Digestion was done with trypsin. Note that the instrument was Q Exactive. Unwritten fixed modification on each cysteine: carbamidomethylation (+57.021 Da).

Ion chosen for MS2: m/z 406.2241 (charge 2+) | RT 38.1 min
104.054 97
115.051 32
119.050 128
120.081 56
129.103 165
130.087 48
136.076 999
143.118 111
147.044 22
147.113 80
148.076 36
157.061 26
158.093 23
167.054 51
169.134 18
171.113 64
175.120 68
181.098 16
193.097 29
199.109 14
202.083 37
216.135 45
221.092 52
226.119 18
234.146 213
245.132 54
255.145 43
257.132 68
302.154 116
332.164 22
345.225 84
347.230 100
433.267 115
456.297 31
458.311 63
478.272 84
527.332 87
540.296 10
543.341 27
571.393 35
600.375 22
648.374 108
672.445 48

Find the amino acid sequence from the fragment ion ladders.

The precursor ion (m/z 406.2241, charge 2+) has a neutral mass of 810.434 Da.

Take water plus a proton (19.018) as the start and read the y series from the C-terminus:
y1 147.113: +128.095 = K
y2 234.146: +87.033 = S
y3 347.230: +113.084 = L/I
y4 478.272: +131.042 = M
y6 648.374: +170.102 = a gap consistent with A + V, or G + L/I
Subtract the last y ion from the whole peptide (MH+): 163.07 = Y

These steps get as far as Y<170.102>MLSK, leaving the gaps open. L is written for L/I.

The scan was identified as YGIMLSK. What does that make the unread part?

GI weighs 170.106, for the gap of 170.102.
Whole peptide: calculated 810.431 Da, measured 810.434.

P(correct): 99%
Peak annotations:
104.054,immonium M
129.103,y1-H2O
130.087,y1-NH3
136.076,immonium Y
143.118,internal GI-CO
147.113,y1
171.113,internal GI
193.097,a2
216.135,y2-H2O
221.092,b2
234.146,y2
245.132,internal IM
302.154,internal GIM
332.164,internal MLS
347.230,y3
478.272,y4
648.374,y6
Probably mixed in: SNVDKTLLGIR (3+), giving y1 175.120, b2 202.083, y3 345.225, y4 458.311, y5 571.393, y6 672.445